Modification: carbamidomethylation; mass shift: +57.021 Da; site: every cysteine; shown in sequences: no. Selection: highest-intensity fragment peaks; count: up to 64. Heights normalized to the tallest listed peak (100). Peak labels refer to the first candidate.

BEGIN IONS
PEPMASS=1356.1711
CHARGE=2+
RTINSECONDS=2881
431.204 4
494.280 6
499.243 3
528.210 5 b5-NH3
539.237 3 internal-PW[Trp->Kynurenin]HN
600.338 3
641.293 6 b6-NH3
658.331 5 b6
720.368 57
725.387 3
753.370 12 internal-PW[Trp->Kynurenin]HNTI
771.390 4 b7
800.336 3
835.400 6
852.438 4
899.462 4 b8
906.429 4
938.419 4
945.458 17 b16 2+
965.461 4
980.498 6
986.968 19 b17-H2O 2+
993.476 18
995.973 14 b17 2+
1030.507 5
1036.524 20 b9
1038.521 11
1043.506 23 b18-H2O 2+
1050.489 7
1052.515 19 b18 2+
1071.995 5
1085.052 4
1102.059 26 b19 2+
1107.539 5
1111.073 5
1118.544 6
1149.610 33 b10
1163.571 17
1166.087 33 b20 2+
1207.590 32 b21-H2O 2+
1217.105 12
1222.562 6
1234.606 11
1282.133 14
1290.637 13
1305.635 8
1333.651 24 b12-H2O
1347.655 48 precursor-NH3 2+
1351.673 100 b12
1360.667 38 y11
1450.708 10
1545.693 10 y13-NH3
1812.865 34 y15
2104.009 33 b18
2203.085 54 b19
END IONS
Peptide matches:
#1 GPFENLLQHLSDPW[Trp->Kynurenin]HNTIVQTFN (high)
Monoisotopic mass: 2710.3140 Da
Error: +5.0 ppm
Intensity explained: 70%
Neutral mass: 2710.328 Da

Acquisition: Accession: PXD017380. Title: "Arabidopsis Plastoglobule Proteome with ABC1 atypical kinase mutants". Origin (species): Arabidopsis thaliana. The sample: strain: Col-0; time: 2.5 weeks growth; medium: soil, 16 hour photoperiod. For digestion, trypsin was used. The experiment used Q Exactive as its mass spectrometer.